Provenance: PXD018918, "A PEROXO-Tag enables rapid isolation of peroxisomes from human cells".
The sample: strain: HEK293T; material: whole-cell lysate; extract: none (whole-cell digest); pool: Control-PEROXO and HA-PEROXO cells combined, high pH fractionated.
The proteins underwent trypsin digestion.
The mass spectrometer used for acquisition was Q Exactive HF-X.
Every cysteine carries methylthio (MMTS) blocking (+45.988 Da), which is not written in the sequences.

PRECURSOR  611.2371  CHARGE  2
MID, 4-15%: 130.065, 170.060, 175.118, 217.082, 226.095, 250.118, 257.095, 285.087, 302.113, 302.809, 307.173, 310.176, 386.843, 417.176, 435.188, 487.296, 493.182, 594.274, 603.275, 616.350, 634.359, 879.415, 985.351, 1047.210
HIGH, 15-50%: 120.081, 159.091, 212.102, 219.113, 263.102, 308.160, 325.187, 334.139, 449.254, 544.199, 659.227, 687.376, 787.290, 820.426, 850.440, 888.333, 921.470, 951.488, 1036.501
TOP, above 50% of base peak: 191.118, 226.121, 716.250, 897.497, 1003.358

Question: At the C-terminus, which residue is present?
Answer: Arginine, written R.

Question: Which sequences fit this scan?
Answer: AFDTAGN[Deamidated]GYCR (99%)

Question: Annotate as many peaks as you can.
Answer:
| m/z | ion |
|---|---|
| 120.081 | imm F |
| 175.118 | y1 |
| 191.118 | a2 |
| 217.082 | internal-DT |
| 219.113 | b2 |
| 263.102 | internal-FD |
| 334.139 | b3 |
| 417.176 | b4-H2O |
| 435.188 | b4 |
| 493.182 | y9-H2O++ |
| 544.199 | y4 |
| 659.227 | y5 |
| 716.250 | y6 |
| 787.290 | y7 |
| 888.333 | y8 |
| 985.351 | y9-H2O |
| 1003.358 | y9 |